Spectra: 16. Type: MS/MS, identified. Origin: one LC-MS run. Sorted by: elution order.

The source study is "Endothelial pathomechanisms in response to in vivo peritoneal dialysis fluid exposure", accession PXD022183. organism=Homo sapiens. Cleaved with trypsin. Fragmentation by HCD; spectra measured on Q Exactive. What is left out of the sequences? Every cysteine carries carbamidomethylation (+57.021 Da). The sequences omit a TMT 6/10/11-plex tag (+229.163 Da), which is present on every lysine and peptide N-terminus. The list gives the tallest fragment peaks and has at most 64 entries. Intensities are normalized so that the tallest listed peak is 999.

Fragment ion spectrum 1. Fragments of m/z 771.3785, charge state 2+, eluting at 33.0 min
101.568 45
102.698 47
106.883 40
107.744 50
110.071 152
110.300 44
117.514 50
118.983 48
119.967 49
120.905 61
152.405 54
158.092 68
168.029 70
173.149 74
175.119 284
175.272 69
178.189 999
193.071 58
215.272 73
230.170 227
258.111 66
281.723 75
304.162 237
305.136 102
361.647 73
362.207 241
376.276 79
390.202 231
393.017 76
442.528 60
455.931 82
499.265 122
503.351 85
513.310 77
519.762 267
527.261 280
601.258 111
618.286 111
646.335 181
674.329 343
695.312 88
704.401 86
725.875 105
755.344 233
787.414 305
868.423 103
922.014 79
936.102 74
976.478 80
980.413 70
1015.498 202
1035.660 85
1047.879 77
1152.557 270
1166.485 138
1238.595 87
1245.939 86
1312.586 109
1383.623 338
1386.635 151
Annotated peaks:
b3: 674.329
b4: 787.414
y1: 175.119
b2: 527.261
y9: 1152.557
b6^2+: 519.762
a1: 362.207
y2: 304.162
y6: 755.344
b1: 390.202
whole tag: 230.170
y8: 1015.498
a3: 646.335
imm H: 110.071
a2: 499.265
y5: 618.286
y5-NH3: 601.258
y7: 868.423
b8: 1238.595
y1-NH3: 158.092
Sequence: CHFIHNAEER
Certainty: 0.99
Protein: mRNA decay activator protein ZFP36L1 (ZFP36L1, Q07352) | Position in protein: 173-182 | Protein's organism: Homo sapiens

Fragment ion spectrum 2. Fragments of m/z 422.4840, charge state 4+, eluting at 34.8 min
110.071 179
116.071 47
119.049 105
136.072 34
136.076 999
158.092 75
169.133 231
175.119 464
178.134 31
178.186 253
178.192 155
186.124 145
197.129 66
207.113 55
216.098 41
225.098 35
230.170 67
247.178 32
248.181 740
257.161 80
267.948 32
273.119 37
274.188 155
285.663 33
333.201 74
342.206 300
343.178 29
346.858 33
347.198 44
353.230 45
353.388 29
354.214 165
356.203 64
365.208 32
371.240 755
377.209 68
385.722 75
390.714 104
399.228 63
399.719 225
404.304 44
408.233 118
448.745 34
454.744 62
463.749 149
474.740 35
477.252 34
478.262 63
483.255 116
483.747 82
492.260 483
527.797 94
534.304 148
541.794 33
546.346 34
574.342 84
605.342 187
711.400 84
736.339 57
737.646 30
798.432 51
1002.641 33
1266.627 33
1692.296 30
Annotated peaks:
imm Y: 136.076
y3: 371.240
b8^2+: 492.260
y1: 175.119
PV-CO internal: 169.133
b6^2+: 399.719
y5: 605.342
imm H: 110.071
y3-NH3: 354.214
y2: 274.188
b7^2+: 463.749
y4: 534.304
y3^2+: 186.124
b8-H2O^2+: 483.255
b6-H2O^2+: 390.714
b4: 574.342
b5: 711.400
b8-NH3^2+: 483.747
y2-NH3: 257.161
y1-NH3: 158.092
whole tag: 230.170
PV internal: 197.129
b5^2+: 356.203
b7-H2O^2+: 454.744
b6: 798.432
y3-H2O: 353.230
b5-H2O^2+: 347.198
SQ internal: 216.098
SQG internal: 273.119
SH internal: 225.098
a4: 546.346
b9^2+: 541.794
Sequence: LSGSHSQGVAYPVR
Certainty: 0.99
Protein: Basement membrane-specific heparan sulfate proteoglycan core protein (HSPG2, P98160) | Position in protein: 2524-2537 | Protein's organism: Homo sapiens

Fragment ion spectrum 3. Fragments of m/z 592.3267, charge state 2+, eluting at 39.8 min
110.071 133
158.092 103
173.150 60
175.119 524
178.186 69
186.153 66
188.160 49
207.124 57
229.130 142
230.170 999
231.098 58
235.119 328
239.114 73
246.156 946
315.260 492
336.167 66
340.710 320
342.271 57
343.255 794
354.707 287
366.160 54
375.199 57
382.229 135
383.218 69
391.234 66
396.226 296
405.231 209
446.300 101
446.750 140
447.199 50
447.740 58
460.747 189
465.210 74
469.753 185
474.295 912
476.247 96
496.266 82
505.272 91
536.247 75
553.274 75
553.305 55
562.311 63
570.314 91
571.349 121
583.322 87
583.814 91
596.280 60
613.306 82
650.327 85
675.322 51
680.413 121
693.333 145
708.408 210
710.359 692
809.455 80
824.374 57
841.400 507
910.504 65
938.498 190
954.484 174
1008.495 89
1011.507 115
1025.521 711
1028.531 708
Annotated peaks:
whole tag: 230.170
y2: 246.156
b2: 474.295
b1: 343.255
y6: 710.359
y1: 175.119
y7: 841.400
a1: 315.260
PH internal: 235.119
b5-H2O^2+: 396.226
b4^2+: 354.707
b4: 708.408
b5^2+: 405.231
b6: 938.498
b6-H2O^2+: 460.747
b6^2+: 469.753
y6-NH3: 693.333
y2-NH3: 229.130
imm H: 110.071
b3: 571.349
a4: 680.413
y1-NH3: 158.092
a2: 446.300
y4: 476.247
b7^2+: 505.272
prec-NH3^2+: 583.814
prec-H2O^2+: 583.322
b7-H2O^2+: 496.266
y5: 613.306
b5: 809.455
PHTEA internal: 536.247
PHTE internal: 465.210
HT internal: 239.114
PHT internal: 336.167
a6: 910.504
y5-NH3: 596.280
TE internal: 231.098
y3: 375.199
y7-NH3: 824.374
PH-CO internal: 207.124
MPH internal: 366.160
Sequence: IMPHTEAR
Certainty: 0.99
Protein: Medium-chain acyl-CoA ligase ACSF2, mitochondrial (ACSF2, Q96CM8) | Position in protein: 436-443 | Protein's organism: Homo sapiens

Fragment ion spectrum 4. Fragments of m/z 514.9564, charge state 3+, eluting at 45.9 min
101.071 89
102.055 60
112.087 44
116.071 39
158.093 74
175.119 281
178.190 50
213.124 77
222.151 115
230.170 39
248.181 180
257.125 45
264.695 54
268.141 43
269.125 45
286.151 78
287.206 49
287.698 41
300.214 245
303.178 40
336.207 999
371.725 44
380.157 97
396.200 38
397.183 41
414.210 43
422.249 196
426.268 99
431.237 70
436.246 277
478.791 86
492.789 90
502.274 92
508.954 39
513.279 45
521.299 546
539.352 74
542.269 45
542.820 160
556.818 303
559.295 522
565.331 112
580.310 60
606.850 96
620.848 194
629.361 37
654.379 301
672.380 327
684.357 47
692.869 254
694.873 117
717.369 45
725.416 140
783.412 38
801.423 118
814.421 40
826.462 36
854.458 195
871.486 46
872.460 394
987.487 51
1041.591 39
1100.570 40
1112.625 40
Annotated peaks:
b4^2+: 336.207
b8^2+: 521.299
y5: 559.295
y8: 872.460
y6: 672.380
b9^2+: 556.818
b4-NH3: 654.379
y1: 175.119
b6^2+: 436.246
b6-NH3: 854.458
b10^2+: 620.848
b5-NH3: 725.416
y7: 801.423
b2^2+: 222.151
b2-NH3: 426.268
y4: 502.274
b7^2+: 492.789
imm Q: 101.071
y2-NH3: 286.151
y1-NH3: 158.093
b3-NH3: 539.352
y3: 431.237
imm E: 102.055
y9: 987.487
b6: 871.486
QQ internal: 257.125
y5-NH3: 542.269
imm R-NH3: 112.087
b5^2+: 371.725
y3-NH3: 414.210
y10: 1100.570
y2: 303.178
b9: 1112.625
b8: 1041.591
prec-H2O^3+: 508.954
whole tag: 230.170
y7-H2O: 783.412
Sequence: GRLDAELGAQQR
Certainty: 0.99
Protein: Synemin (SYNM, O15061) | Position in protein: 107-118 | Protein's organism: Homo sapiens

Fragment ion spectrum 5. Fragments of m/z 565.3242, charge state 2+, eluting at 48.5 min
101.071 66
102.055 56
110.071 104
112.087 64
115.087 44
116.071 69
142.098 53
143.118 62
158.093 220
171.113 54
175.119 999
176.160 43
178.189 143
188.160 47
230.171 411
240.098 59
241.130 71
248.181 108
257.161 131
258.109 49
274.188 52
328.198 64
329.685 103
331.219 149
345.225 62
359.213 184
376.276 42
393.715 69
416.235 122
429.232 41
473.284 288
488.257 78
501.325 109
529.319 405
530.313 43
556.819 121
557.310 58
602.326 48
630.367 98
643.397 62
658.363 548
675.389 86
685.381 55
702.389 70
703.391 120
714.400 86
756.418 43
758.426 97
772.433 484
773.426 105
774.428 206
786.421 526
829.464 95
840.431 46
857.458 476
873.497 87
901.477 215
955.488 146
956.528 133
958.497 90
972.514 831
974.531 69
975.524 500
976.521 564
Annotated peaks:
y1: 175.119
whole tag: 230.171
y1-NH3: 158.093
b1: 359.213
a1: 331.219
y2-NH3: 257.161
b2: 488.257
y3-NH3: 328.198
imm R-NH3: 112.087
y3: 345.225
imm E: 102.055
y2: 274.188
Sequence: EELPSAVR
Certainty: 0.98
Protein: Protein Shroom2 (SHROOM2, Q13796) | Position in protein: 948-955 | Protein's organism: Homo sapiens
Probably mixed in: EGLEQAVR, charge 2, m/z 565.82; its peaks: b2 416.235, y4 473.284, b3 529.319, y5 602.326, b4 658.363, y7 772.433, b5 786.421, b6 857.458, b7 956.528

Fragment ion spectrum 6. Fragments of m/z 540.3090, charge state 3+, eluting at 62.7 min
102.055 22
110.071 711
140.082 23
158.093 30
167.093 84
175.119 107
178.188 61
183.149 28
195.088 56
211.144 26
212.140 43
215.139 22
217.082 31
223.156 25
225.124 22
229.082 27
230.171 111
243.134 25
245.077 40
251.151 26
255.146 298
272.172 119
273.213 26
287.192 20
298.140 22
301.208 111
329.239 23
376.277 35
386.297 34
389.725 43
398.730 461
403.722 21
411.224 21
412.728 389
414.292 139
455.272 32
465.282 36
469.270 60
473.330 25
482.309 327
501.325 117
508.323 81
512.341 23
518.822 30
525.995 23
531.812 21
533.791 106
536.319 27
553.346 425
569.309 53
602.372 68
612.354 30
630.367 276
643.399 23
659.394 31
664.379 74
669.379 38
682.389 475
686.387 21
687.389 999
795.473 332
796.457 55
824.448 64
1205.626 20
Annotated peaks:
b5: 687.389
imm H: 110.071
y6: 682.389
y5: 553.346
b6^2+: 412.728
y7: 795.473
y4: 482.309
y2-NH3: 255.146
b4: 630.367
b2: 414.292
y2: 272.172
b3: 501.325
b1: 301.208
whole tag: 230.171
y1: 175.119
b8^2+: 533.791
GH-CO internal: 167.093
y6-H2O: 664.379
a4: 602.372
b6: 824.448
b7^2+: 469.270
GH internal: 195.088
a6: 796.457
b9^2+: 569.309
y7-NH3^2+: 389.725
b5-H2O: 669.379
y4-NH3: 465.282
a2: 386.297
a5: 659.394
SE internal: 217.082
y1-NH3: 158.093
b4-H2O: 612.354
PL-CO internal: 183.149
y5-NH3: 536.319
HL internal: 251.151
PL internal: 211.144
a1: 273.213
a3: 473.330
LE internal: 243.134
HL-CO internal: 223.156
imm E: 102.055
LE-CO internal: 215.139
LE-H2O internal: 225.124
EAP internal: 298.140
LEAP internal: 411.224
b6-H2O^2+: 403.722
y11: 1205.626
Sequence: AISEGHLEAPLPR
Certainty: 0.99
Protein: Trafficking regulator of GLUT4 1 (TRARG1, Q8IXB3) | Position in protein: 64-76 | Protein's organism: Homo sapiens

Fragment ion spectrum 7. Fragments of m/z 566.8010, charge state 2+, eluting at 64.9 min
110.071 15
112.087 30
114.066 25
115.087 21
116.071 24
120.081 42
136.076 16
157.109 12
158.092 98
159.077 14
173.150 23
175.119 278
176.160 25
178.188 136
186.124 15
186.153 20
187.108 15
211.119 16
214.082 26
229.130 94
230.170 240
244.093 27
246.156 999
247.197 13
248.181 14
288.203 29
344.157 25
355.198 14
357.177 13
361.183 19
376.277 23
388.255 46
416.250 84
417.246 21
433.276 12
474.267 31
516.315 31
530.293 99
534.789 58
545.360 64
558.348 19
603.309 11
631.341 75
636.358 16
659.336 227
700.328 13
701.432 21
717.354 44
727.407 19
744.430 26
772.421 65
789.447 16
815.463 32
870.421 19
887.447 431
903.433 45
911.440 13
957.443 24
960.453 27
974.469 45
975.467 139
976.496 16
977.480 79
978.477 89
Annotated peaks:
y2: 246.156
b5: 887.447
y1: 175.119
whole tag: 230.170
b3: 659.336
b2: 530.293
y1-NH3: 158.092
y2-NH3: 229.130
b1: 416.250
a3: 631.341
b4: 772.421
a1: 388.255
y6: 717.354
y4: 474.267
imm R-NH3: 112.087
NE internal: 244.093
a4: 744.430
y3-NH3: 344.157
y3: 361.183
b5-NH3: 870.421
y6-NH3: 700.328
NEL internal: 357.177
y1-H2O: 157.109
y5: 603.309
Sequence: WNELDAR
Certainty: 0.99
Protein: EMILIN-2 (EMILIN2, Q9BXX0) | Position in protein: 450-456 | Protein's organism: Homo sapiens

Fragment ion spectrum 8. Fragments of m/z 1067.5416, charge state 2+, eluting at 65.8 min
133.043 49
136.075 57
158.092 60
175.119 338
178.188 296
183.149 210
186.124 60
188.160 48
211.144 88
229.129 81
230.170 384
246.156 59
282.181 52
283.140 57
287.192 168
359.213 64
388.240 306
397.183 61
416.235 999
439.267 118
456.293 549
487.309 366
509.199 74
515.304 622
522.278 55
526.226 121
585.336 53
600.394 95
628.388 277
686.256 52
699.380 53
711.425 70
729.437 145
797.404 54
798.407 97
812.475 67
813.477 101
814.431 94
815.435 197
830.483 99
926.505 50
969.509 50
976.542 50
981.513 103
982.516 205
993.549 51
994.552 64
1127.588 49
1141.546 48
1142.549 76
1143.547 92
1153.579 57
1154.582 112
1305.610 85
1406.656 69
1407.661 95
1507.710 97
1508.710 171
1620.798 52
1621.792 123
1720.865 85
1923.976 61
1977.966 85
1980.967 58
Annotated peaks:
b2: 416.235
b3: 515.304
y4: 456.293
whole tag: 230.170
a3: 487.309
y1: 175.119
a2: 388.240
b4: 628.388
PI-CO internal: 183.149
b1: 287.192
b5: 729.437
PANNE internal: 526.226
y4-NH3: 439.267
y9: 981.513
b6: 830.483
a4: 600.394
PI internal: 211.144
y2-NH3: 229.129
b5-H2O: 711.425
b6-H2O: 812.475
PANN internal: 397.183
y1-NH3: 158.092
y2: 246.156
PAN internal: 283.140
b8: 1153.579
imm Y: 136.075
y6: 699.380
y5: 585.336
PIA internal: 282.181
b7: 993.549
imm C(cam): 133.043
y10: 1141.546
Sequence: GEVITTYCPANNEPIAR
Certainty: 0.99
Protein: Alpha-aminoadipic semialdehyde dehydrogenase (ALDH7A1, P49419) | Position in protein: 63-79 | Protein's organism: Homo sapiens

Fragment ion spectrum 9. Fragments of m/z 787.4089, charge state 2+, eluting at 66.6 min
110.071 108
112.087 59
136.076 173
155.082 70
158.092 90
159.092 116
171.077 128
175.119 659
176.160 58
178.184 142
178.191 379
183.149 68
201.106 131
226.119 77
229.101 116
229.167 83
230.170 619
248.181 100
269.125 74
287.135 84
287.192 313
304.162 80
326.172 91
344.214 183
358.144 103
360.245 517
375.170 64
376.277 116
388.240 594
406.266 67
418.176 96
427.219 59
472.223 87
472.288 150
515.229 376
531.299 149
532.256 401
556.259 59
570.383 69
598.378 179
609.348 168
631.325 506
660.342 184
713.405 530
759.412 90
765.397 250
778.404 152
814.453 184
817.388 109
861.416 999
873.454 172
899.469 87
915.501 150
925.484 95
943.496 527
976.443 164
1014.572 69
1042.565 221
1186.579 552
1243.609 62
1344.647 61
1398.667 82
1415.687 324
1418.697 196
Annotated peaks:
y7: 861.416
y1: 175.119
whole tag: 230.170
b2: 388.240
y10: 1186.579
b5: 713.405
b7: 943.496
a2: 360.245
y5: 631.325
y4: 532.256
y4-NH3: 515.229
b1: 287.192
b8: 1042.565
b6: 814.453
b4: 598.378
y8: 976.443
prec-H2O^2+: 778.404
a7: 915.501
PM-CO internal: 201.106
PM internal: 229.101
PME internal: 358.144
y3-NH3: 418.176
b7-H2O: 925.484
PLD internal: 326.172
y1-NH3: 158.092
y2-NH3: 287.135
y2: 304.162
a4: 570.383
a8: 1014.572
imm R-NH3: 112.087
TPLD internal: 427.219
PLDTE internal: 556.259
Sequence: GTPLDTEVPMER
Certainty: 0.99
Protein: Pyruvate carboxylase, mitochondrial (PC, P11498) | Position in protein: 819-830 | Protein's organism: Homo sapiens

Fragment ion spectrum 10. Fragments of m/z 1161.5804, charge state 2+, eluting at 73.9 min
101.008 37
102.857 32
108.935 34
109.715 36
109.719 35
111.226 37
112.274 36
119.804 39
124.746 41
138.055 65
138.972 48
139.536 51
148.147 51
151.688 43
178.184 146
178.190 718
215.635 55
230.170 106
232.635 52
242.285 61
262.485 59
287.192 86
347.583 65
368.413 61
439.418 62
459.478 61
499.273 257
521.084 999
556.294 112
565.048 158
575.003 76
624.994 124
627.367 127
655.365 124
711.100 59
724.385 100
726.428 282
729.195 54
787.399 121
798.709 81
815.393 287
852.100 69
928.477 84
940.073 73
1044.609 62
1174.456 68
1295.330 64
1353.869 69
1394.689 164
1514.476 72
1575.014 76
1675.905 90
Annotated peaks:
b6: 815.393
y7: 726.428
b3: 499.273
y13: 1394.689
a5: 627.367
b5: 655.365
a6: 787.399
b4: 556.294
whole tag: 230.170
b1: 287.192
b7: 928.477
Sequence: GPDGVCIPCQPGEPGQLVGR
Certainty: 0.90
Protein: Long-chain fatty acid transport protein 4 (SLC27A4, Q6P1M0) | Position in protein: 431-450 | Protein's organism: Homo sapiens

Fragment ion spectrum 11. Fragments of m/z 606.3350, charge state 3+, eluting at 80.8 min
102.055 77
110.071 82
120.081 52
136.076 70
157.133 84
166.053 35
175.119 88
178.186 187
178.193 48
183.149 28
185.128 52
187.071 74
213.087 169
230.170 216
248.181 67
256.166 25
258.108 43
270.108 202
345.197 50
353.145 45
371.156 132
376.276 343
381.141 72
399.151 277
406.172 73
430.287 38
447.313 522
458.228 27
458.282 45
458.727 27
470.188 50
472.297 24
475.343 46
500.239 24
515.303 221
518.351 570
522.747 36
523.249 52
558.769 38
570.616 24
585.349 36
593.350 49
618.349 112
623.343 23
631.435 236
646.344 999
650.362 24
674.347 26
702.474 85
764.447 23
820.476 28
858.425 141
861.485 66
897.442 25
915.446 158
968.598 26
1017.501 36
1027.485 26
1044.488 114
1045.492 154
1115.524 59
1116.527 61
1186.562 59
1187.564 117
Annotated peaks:
b4: 646.344
y3: 518.351
y2: 447.313
y1: 376.276
PDGE internal: 399.151
y4: 631.435
b3: 515.303
whole tag: 230.170
PDG internal: 270.108
PD internal: 213.087
b7: 915.446
b6: 858.425
b8: 1044.488
a4: 618.349
y5: 702.474
AL-CO internal: 157.133
imm E: 102.055
GE internal: 187.071
b9 isotope: 1116.527
b9: 1115.524
b10: 1186.562
AL internal: 185.128
b1: 345.197
PDGEA internal: 470.188
b2: 458.282
GEA internal: 258.108
a2: 430.287
b7-H2O: 897.442
AAL internal: 256.166
Sequence: DLGMPDGEAALAAK
Certainty: 0.99
Protein: KN motif and ankyrin repeat domain-containing protein 2 (KANK2, Q63ZY3) | Position in protein: 275-288 | Protein's organism: Homo sapiens

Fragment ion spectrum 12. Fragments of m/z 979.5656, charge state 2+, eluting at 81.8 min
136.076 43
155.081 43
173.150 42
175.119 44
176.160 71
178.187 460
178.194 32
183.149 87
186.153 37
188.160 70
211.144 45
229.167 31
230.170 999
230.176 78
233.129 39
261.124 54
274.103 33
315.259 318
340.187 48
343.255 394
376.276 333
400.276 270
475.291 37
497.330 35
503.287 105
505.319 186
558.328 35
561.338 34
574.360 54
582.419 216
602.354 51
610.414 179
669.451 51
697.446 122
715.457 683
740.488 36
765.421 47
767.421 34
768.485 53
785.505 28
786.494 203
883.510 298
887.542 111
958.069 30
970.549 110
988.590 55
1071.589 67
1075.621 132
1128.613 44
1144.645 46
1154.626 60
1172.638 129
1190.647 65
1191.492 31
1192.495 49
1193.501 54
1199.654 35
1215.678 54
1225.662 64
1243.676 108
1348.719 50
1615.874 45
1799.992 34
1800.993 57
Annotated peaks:
whole tag: 230.170
y4: 715.457
b1: 343.255
y1: 376.276
a1: 315.259
b7: 883.510
b2: 400.276
a4: 582.419
y5: 786.494
y2: 505.319
b4: 610.414
y8: 1075.621
b10: 1172.638
b5: 697.446
y6: 887.542
b8: 970.549
b11: 1243.676
PI-CO internal: 183.149
b9: 1071.589
y9: 1190.647
b11-H2O: 1225.662
b10-H2O: 1154.626
y7: 988.590
a11: 1215.678
b6: 768.485
a5: 669.451
y11: 1348.719
PLE internal: 340.187
a10: 1144.645
y14: 1615.874
PI internal: 211.144
GP internal: 155.081
a6: 740.488
b3: 497.330
SAD internal: 274.103
Sequence: LGPISADSTTAPLEK
Certainty: 0.99
Protein: Tenascin-X (TNXB, P22105) | Position in protein: 3432-3446 | Protein's organism: Homo sapiens

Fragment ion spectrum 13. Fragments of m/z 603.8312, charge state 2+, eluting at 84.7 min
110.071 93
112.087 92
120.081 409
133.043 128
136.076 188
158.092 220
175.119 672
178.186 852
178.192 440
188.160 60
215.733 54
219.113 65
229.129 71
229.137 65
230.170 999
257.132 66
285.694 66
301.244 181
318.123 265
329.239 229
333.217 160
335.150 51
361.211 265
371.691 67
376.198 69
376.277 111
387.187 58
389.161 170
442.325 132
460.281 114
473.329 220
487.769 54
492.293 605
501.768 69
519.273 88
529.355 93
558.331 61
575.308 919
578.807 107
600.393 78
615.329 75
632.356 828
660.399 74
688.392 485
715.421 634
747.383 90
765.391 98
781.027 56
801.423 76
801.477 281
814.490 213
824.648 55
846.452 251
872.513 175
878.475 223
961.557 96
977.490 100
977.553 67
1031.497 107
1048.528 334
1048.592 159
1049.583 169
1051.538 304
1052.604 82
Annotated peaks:
whole tag: 230.170
b3: 575.308
y5: 632.356
y1: 175.119
b4: 688.392
b5: 801.477
y2-NH3: 318.123
b1: 361.211
y7: 846.452
y1-NH3: 158.092
b6: 872.513
y3-NH3: 389.161
a1: 333.217
imm C(cam): 133.043
b2: 460.281
imm R-NH3: 112.087
y6: 747.383
y4: 519.273
y5-NH3: 615.329
a4: 660.399
y2: 335.150
Sequence: MVDILACR
Certainty: 0.99
Protein: Huntingtin (HTT, P42858) | Position in protein: 2007-2014 | Protein's organism: Homo sapiens

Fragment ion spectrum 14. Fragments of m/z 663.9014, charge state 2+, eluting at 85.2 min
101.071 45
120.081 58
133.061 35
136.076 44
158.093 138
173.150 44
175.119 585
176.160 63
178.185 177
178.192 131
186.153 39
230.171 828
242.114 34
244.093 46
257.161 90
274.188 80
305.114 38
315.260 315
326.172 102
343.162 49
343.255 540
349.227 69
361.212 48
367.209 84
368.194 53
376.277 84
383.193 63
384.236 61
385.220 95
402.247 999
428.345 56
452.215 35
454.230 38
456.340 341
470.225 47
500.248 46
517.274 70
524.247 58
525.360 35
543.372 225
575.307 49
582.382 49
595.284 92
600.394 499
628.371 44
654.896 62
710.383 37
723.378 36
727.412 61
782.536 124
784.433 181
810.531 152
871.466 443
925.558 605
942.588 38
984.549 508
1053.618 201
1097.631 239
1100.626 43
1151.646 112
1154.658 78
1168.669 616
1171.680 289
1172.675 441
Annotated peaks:
y3: 402.247
whole tag: 230.171
b7: 925.558
y1: 175.119
b1: 343.255
y9: 984.549
b4: 600.394
y8: 871.466
b2: 456.340
a1: 315.260
b3: 543.372
b8: 1053.618
y7: 784.433
b6: 810.531
y1-NH3: 158.093
a6: 782.536
PLD internal: 326.172
y3-NH3: 385.220
y2-NH3: 257.161
y2: 274.188
y4: 517.274
GPLD internal: 383.193
prec-H2O^2+: 654.896
y6: 727.412
y3-H2O: 384.236
a2: 428.345
b4-H2O: 582.382
DQV internal: 343.162
y4-NH3: 500.248
DQ internal: 244.093
imm Q: 101.071
PLDQ internal: 454.230
y6-NH3: 710.383
b3-H2O: 525.360
SGP internal: 242.114
Sequence: LLSGPLDQVR
Certainty: 0.99
Protein: Tyrosine-protein phosphatase non-receptor type 23 (PTPN23, Q9H3S7) | Position in protein: 528-537 | Protein's organism: Homo sapiens

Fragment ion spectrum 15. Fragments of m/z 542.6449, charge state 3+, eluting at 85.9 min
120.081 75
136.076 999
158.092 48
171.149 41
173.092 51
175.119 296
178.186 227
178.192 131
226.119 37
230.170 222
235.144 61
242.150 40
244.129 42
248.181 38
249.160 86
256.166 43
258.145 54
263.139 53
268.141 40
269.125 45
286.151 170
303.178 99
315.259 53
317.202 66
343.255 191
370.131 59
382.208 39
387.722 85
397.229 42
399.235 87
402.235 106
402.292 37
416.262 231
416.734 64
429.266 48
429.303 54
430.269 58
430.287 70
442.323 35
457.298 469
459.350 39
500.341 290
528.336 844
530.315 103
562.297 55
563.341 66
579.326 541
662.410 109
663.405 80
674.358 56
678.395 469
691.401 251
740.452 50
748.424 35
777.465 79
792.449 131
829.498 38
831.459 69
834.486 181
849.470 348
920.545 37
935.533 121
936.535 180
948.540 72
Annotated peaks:
imm Y: 136.076
b3: 528.336
y4: 579.326
b2: 457.298
y5: 678.395
b6: 849.470
y1: 175.119
a3: 500.341
b4: 691.401
y3: 416.262
whole tag: 230.170
b1: 343.255
y7: 834.486
y2-NH3: 286.151
b5: 792.449
y8: 935.533
y2: 303.178
y3-NH3: 399.235
a4: 663.405
y6: 777.465
b7: 948.540
b6-H2O: 831.459
VY-CO internal: 235.144
y4-NH3: 562.297
TGV internal: 258.145
a2: 429.303
a1: 315.259
VY internal: 263.139
y1-NH3: 158.092
GVV internal: 256.166
LQ internal: 242.150
a7: 920.545
Sequence: LNAYTGVVYLQR
Certainty: 0.99
Protein: Fibulin-2 (FBLN2, P98095) | Position in protein: 1135-1146 | Protein's organism: Homo sapiens

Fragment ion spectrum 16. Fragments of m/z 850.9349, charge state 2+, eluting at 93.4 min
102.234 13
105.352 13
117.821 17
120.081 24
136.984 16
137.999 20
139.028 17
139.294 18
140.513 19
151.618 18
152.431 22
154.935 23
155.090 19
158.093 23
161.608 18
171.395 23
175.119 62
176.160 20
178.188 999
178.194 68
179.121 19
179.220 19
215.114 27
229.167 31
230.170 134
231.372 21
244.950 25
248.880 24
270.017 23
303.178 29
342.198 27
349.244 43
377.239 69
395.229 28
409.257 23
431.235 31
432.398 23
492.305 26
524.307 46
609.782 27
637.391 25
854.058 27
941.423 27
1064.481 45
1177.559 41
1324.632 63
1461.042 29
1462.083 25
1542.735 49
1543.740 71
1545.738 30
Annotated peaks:
whole tag: 230.170
b1: 377.239
y13: 1324.632
y1: 175.119
b2: 524.307
y11: 1064.481
a1: 349.244
y12: 1177.559
y5: 431.235
y3: 303.178
y2-NH3: 215.114
b3: 637.391
imm F: 120.081
y1-NH3: 158.093
Sequence: FFLTCVSGEAGAGR
Certainty: 0.90
Protein: Tyrosine-protein kinase receptor Tie-1 (TIE1, P35590) | Position in protein: 39-52 | Protein's organism: Homo sapiens